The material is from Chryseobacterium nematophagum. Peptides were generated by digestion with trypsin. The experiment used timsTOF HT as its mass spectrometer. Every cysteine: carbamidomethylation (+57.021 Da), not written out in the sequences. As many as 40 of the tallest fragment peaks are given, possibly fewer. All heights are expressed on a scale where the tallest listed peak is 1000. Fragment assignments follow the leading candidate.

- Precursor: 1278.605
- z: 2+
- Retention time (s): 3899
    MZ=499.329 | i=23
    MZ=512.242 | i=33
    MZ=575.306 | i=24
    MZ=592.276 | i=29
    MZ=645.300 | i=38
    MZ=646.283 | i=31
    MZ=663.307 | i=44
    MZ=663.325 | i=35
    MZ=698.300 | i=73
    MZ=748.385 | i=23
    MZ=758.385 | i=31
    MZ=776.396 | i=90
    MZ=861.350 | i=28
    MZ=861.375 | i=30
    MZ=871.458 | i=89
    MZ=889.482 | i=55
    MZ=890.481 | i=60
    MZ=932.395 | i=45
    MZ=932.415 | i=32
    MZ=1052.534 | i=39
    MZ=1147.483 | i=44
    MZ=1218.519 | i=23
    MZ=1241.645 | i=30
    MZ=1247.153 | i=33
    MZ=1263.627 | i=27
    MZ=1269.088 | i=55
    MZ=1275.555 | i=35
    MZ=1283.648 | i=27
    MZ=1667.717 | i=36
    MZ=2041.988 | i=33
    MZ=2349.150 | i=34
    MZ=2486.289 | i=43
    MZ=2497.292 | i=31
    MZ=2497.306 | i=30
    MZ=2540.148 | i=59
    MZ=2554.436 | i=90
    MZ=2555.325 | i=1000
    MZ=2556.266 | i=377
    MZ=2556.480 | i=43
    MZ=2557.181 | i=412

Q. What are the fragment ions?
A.
512.242 → y4
698.300 → y6 +DA
861.350 → y7 +Y
932.395 → y8 +A
1147.483 → y10 +SQ
1218.519 → y11 +A
1275.555 → y12 +G
1667.717 → y15 +YTQ
592.276 → b5
663.307 → b6 +A
776.396 → b7 +I
889.482 → b8 +I
1052.534 → b9 +Y
645.300 → b6-H2O
646.283 → b6-NH3
758.385 → b7-H2O
871.458 → b8-H2O
1263.627 → b11-H2O
890.481 → b8 M+1

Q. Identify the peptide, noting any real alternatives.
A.
  TFNTQAIIYTQGASQAYDAYDSK (0.99)